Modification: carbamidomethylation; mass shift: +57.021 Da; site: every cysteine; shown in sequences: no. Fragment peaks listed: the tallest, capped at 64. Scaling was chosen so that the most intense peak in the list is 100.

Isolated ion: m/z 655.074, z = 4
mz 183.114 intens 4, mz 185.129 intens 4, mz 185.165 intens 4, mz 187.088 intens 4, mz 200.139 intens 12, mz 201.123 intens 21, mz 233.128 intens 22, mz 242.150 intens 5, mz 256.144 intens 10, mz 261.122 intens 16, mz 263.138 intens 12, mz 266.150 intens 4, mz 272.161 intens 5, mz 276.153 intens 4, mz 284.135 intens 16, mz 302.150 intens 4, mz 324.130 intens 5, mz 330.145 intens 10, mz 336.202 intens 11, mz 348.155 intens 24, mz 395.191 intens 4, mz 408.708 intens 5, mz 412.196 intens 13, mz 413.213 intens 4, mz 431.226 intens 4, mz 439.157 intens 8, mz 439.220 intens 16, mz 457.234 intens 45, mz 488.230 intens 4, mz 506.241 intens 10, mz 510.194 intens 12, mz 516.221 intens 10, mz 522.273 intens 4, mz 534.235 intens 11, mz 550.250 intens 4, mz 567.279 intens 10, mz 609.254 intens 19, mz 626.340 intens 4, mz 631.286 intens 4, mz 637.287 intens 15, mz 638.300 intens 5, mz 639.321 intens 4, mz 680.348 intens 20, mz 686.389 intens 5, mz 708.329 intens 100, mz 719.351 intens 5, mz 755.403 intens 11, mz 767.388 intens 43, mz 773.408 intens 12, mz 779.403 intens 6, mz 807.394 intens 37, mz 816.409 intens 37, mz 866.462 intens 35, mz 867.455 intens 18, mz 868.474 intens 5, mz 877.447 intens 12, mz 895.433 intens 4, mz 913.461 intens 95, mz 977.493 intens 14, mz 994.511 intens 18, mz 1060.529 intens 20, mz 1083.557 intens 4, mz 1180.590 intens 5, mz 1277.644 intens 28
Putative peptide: VVHGEDAVPYSWPWQVSLQYEK
Estimated confidence: very strong, 99%
Modifications: none; Theoretical neutral mass: 2616.2649 Da; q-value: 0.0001; Order not shown by the fragments: V1-H3, G4-E5, P9-W12, E21-K22
Ions assigned:
| m/z | ion |
|---|---|
| 276.15 | y2 |
| 439.22 | y3 |
| 567.28 | y4 |
| 284.14 | y4++ |
| 680.35 | y5 |
| 767.39 | y6 |
| 866.46 | y7 |
| 994.51 | y8 |
| 1180.59 | y9 |
| 1277.64 | y10 |
| 639.32 | y10++ |
| 336.20 | b3 |
| 522.27 | b5 |
| 637.29 | b6 |
| 708.33 | b7 |
| 807.39 | b8 |
| 719.35 | b13++ |
| 550.25 | y4-NH3 |
| 977.49 | y8-NH3 |
| 395.19 | b8-H2O++ |
| 779.40 | a8 |
| 324.13 | internal HGE |
| 330.15 | internal PYS-H2O |
| 348.16 | internal PYS |
| 412.20 | internal PWQ |
| 431.23 | internal AVPY |
| 439.16 | internal HGED |
| 534.24 | internal PYSW |
| 631.29 | internal PYSWP |

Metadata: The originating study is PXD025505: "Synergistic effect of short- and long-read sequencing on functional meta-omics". Sample details: organism: human gut metagenome; material: feces; clinical group: healthy; extract: protein fraction from sequential DNA/RNA/protein extraction, in-gel tryptic digest. Digested with trypsin. Tandem mass spectra were obtained on Q Exactive HF.